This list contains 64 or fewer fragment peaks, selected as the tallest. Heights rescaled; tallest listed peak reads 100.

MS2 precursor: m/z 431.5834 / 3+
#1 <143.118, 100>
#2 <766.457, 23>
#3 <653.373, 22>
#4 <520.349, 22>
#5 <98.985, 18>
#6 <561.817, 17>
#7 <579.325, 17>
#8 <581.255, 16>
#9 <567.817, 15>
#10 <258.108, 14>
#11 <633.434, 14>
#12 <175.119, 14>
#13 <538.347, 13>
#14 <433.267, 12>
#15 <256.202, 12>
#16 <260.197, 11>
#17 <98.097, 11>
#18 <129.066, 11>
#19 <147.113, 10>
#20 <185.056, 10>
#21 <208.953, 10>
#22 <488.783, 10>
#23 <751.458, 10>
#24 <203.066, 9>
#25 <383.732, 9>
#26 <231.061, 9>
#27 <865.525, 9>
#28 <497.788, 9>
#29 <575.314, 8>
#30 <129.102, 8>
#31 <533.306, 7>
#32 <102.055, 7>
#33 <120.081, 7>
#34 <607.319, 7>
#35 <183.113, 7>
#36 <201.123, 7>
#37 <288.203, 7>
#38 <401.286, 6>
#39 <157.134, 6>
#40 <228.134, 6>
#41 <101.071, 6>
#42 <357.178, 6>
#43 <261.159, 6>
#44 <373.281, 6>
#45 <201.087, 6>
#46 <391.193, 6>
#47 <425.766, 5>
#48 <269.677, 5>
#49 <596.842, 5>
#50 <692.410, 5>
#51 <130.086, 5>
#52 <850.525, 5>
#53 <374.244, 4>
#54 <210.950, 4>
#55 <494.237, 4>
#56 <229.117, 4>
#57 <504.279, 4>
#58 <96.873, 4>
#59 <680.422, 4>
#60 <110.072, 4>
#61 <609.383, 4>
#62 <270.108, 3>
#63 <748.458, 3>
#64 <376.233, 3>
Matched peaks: 175.12 is y1 +R, 288.20 is y2 +L, 401.29 is y3 +L, 538.35 is y4 +H, 269.68 is y4^2, 653.37 is y5 +D, 766.46 is y6 +I, 383.73 is y6^2, 865.53 is y7 +V, 433.27 is y7^2, 497.79 is y8^2 +E, 533.31 is y9^2 +A, 561.82 is y10^2 +G, 228.13 is b2 +(cam)-LG, 488.78 is y8-H2O^2, 143.12 is a1, 101.07 is int(GA-CO), 129.07 is int(GA), 201.09 is int(AE), 201.12 is int(EV-CO), 229.12 is int(EV), 258.11 is int(GAE), 357.18 is int(GAEV), 102.06 is imm. E, 110.07 is imm. H
Peptide matches:
#1 (cam)-LGAEVIDHLLR	0.85
Chemical formula: C57H97N17O17
Calculated mass: 1291.7248 Da
Precursor error: +2.7 ppm
Intensity explained: 51%
Backbone bonds with an ion: 10 of 10
Neutral mass: 1291.728 Da

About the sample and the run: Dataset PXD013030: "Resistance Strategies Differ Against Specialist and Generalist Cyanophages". Digestion protease: trypsin. The spectra come from Q Exactive, and fragmentation was by HCD.